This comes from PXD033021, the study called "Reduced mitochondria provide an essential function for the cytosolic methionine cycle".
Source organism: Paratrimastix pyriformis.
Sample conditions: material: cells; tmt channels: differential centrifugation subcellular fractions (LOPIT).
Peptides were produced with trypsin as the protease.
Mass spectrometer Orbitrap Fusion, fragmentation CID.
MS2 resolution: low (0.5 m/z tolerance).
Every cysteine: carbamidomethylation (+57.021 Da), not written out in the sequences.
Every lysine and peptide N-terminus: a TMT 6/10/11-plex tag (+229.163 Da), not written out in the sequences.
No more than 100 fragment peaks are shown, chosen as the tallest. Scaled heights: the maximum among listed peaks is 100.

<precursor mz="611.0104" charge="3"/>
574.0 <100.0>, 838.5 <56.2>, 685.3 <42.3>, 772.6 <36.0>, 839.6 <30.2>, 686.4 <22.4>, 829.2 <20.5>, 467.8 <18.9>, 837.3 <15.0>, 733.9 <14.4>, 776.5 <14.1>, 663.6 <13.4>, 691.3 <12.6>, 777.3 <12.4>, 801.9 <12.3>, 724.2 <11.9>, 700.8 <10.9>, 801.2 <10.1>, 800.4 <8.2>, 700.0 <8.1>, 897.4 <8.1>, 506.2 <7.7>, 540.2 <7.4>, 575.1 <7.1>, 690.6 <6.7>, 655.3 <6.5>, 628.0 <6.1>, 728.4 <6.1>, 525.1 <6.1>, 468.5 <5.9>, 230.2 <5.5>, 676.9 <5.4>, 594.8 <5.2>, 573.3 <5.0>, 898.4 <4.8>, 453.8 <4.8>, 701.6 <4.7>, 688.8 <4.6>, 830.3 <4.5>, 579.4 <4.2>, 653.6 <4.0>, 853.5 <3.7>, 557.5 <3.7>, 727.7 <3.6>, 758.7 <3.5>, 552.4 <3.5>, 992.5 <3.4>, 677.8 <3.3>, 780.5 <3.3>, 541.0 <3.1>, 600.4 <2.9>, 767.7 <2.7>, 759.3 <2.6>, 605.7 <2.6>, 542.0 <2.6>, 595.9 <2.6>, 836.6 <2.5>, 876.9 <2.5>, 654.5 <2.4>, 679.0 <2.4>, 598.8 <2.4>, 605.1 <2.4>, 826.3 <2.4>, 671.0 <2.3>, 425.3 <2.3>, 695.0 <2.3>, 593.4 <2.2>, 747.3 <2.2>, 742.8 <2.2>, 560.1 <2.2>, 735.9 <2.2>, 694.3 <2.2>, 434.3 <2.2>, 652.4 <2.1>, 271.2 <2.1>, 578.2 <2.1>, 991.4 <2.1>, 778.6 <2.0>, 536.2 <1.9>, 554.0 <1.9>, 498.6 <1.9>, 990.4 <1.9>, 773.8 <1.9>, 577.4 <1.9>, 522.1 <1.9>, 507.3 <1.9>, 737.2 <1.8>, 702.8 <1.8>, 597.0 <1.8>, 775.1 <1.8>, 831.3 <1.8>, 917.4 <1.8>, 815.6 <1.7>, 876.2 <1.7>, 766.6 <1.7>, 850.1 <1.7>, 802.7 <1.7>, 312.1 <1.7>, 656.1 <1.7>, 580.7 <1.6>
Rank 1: FEAKPDYAYLR (prob. 0.99)
Intensity explained: 41% | Taxon: Paratrimastix pyriformis | Neutral mass: 1830.009 Da | Order not fixed by the main ion series: F1-E2, A3-K4, Y7-A8
Annotated peaks: 467.8 [b4²⁺], 506.2 [b2], 507.3 [b2 iso1], 574.0 [b6²⁺], 663.6 [y9²⁺], 685.3 [y5], 686.4 [y5 iso1], 691.3 [b8²⁺], 772.6 [b9²⁺], 800.4 [y6], 829.2 [b10²⁺], 897.4 [y7], 898.4 [y7 iso1]